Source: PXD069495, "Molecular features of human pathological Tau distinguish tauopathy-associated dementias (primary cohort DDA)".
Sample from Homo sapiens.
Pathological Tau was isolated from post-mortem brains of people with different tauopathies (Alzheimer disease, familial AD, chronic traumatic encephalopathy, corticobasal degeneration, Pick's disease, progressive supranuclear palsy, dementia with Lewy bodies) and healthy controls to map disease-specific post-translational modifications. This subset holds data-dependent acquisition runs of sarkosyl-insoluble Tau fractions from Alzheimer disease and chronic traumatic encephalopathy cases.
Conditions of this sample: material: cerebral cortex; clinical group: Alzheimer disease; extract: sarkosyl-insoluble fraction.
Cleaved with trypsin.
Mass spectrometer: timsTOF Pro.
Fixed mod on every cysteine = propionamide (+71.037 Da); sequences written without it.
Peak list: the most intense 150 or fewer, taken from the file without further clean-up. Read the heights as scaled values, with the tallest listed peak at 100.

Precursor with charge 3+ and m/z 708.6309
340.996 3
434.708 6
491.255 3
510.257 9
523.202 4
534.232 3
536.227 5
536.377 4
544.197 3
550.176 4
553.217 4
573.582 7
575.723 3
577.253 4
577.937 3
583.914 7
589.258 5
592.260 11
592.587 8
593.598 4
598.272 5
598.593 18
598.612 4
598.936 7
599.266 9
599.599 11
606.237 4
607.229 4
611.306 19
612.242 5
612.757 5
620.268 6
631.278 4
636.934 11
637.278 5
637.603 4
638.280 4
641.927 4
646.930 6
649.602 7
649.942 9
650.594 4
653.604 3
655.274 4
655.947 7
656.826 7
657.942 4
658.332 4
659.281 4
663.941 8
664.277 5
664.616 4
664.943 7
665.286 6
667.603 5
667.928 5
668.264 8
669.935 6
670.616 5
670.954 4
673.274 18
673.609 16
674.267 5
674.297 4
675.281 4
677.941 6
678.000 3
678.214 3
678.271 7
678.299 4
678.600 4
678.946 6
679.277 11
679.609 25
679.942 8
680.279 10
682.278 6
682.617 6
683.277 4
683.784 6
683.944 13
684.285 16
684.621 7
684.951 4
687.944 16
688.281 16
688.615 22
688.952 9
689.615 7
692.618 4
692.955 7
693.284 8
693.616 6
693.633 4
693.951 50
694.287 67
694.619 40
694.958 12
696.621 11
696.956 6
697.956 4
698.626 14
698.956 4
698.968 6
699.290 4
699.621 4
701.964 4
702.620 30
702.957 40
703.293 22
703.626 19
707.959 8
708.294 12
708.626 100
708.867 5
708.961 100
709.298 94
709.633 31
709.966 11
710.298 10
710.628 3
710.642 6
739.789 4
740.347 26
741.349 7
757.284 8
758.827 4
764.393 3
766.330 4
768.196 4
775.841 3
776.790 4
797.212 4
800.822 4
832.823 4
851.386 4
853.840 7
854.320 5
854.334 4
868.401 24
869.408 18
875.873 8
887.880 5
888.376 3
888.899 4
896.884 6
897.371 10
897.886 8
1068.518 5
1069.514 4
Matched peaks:
434.708 → y7++
491.255 → y8++
510.257 → y4
523.202 → ETYE internal
611.306 → y5
656.826 → y11++
702.620 → precursor-H2O+++
702.957 → precursor-H2O+++ M+1
703.293 → precursor-H2O+++ M+2
703.626 → precursor-H2O+++ M+3
708.626 → precursor+++
708.961 → precursor+++ M+1
709.298 → precursor+++ M+2
709.633 → precursor+++ M+3
740.347 → y6
741.349 → y6 M+1
757.284 → b13++
764.393 → y13++
851.386 → y7-NH3
868.401 → y7
869.408 → y7 M+1
887.880 → y15-H2O++
888.376 → y15-H2O++ M+1
896.884 → y15++
1068.518 → y9
1069.514 → y9 M+1
Top hit: DTDPDSKPFSLQETYEAK with an iron(III) ion in place of three protons (+52.911 Da) (unlocalised) (good)
Observed mass: 2122.871 Da